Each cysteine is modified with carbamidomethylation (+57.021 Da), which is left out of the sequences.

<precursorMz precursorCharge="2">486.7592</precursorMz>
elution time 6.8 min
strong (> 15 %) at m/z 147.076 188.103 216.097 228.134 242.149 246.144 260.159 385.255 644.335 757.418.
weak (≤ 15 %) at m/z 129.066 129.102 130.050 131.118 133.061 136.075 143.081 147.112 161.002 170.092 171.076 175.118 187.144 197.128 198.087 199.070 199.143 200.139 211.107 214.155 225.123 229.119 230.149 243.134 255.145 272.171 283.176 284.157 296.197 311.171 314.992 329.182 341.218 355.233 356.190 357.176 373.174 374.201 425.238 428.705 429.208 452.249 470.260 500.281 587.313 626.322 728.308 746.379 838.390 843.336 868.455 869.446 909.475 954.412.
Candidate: NTLGSDLPR 0.99
Modified residues: none; Calculated mass: 971.5036 Da; Mass error: +0.2 ppm; Backbone bonds with an ion: 7 of 8; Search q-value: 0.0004; Residues whose order the peaks leave open: N1-T2
Interpreted peaks:
175.118 y1 +R
272.171 y2 +P
385.255 y3 +L
500.281 y4 +D
587.313 y5 +S
644.335 y6 +G
757.418 y7 +L
216.097 b2 +NT
329.182 b3 +L
255.145 y2-17
626.322 y6-18
198.087 b2-18
199.070 b2-17
311.171 b3-18
188.103 a2
229.119 internal DL

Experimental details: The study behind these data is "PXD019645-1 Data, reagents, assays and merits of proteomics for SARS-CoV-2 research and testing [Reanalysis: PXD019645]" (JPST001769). Enzymatic digestion was performed using trypsin. Which instrument? Orbitrap Fusion Lumos.